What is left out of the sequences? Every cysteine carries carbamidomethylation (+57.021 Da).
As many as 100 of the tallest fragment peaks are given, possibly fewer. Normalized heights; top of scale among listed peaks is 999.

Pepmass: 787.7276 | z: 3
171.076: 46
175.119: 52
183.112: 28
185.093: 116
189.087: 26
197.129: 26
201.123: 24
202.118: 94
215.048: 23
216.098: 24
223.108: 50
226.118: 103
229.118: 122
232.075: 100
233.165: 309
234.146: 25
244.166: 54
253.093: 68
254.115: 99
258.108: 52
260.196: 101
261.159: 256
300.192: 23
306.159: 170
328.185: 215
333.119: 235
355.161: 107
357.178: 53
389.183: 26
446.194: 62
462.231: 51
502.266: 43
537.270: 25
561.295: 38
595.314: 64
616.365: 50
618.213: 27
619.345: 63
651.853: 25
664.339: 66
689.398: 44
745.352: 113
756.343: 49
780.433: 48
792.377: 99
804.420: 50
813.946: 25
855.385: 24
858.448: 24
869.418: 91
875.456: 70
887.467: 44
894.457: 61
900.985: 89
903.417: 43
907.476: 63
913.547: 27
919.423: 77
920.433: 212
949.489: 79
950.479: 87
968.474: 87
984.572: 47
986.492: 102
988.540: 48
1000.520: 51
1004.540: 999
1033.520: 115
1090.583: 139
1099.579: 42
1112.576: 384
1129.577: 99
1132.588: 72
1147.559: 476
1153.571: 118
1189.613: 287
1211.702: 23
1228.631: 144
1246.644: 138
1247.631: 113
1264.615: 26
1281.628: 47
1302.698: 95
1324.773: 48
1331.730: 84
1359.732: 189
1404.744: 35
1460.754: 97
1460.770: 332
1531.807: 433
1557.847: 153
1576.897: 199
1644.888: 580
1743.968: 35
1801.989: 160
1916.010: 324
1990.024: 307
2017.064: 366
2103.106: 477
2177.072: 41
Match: (ac)-AACTDGVLAGTLGGSLADKVNNSK, almost certain, 99%
Modifications: acetylation on the N-terminus
Formula: C97H165N29O37S
Mass error: -1.4 ppm
Matched intensity: 31%
Bond coverage: 18 of 23
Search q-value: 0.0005
Order not shown by the fragments: A1-A2, G10-T11, G14-S15, S23-K24
Ion assignments: y17 at 1644.888; y16 at 1531.807; y21 at 2017.064; y15 at 1460.770; y20 at 1916.010; y12 at 1189.613; int. ACT at 333.119; b2 at 185.093; y13 at 1302.698; y19++ at 900.985; b20++ at 950.479; y20-H2O++ at 949.489; y11 at 1132.588; y8 at 875.456; y12++ at 595.314; y21-NH3++ at 1000.520; y4 at 462.231; y7 at 804.420; y4-NH3++ at 223.108; y9 at 988.540; y6 at 689.398; y22 at 2177.072; y5 at 561.295; y18 at 1743.968; b6 at 618.213; y13++ at 651.853; y17-H2O++ at 813.946; y2 at 234.146

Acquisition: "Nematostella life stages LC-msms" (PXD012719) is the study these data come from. Source species: Nematostella vectensis. The proteins underwent trypsin digestion. Note that the instrument was Q Exactive. Fragment m/z values are singly charged equivalents where a charge could be assigned, and as recorded otherwise.